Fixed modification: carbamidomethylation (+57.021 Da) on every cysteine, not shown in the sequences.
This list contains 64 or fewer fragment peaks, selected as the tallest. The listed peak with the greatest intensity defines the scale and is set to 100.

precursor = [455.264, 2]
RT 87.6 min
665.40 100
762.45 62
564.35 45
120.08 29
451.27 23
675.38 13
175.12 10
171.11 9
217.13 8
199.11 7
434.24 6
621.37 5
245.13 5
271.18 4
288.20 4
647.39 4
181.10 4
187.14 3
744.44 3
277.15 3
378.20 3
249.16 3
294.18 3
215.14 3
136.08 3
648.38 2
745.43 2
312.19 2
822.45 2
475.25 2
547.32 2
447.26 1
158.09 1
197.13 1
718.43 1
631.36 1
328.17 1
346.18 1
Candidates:
1) FPTLYLR (0.99)
Modified residues: none
Formula: C45H68N10O10
Monoisotopic mass: 908.5120 Da
Bond coverage: 6 of 6
Precursor neutral mass: 908.513 Da
Peptide ends: one end was not made by the enzyme
Fragment assignments:
665.40 100 "y5+"
762.45 62 "y6+"
564.35 45 "y4+"
120.08 29 "imm(F)"
451.27 23 "y3+"
675.38 13 "?"
175.12 10 "y1+"
171.11 9 "internal-PT-CO"
217.13 8 "a2+"
199.11 7 "internal-PT"
434.24 6 "y3-NH3+"
621.37 5 "?"
245.13 5 "b2+"
271.18 4 "y2-NH3+"
288.20 4 "y2+"
647.39 4 "y5-H2O+"
181.10 4 "internal-PT-H2O"
187.14 3 "internal-TL-CO"
744.44 3 "y6-H2O+"
277.15 3 "internal-LY"
378.20 3 "internal-TLY"
249.16 3 "internal-LY-CO"
294.18 3 "internal-PTL-H2O"
215.14 3 "internal-TL"
136.08 3 "imm(Y)"
648.38 2 "?"
745.43 2 "?"
312.19 2 "internal-PTL"
822.45 2 "?"
475.25 2 "internal-PTLY"
547.32 2 "y4-NH3+"
447.26 1 "?"
158.09 1 "y1-NH3+"
197.13 1 "internal-TL-H2O"
718.43 1 "?"
631.36 1 "?"
328.17 1 "b3-H2O+"
346.18 1 "b3+"

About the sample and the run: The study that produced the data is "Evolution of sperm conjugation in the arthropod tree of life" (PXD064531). Experimental condition: organism: Cuerna striata; material: spermatostyles (pooled from several males); extract: SDS-PAGE gel slice, in-gel tryptic digest; fraction: gel slice 3. Proteins were digested with trypsin. Instrument of acquisition: Orbitrap Fusion Lumos.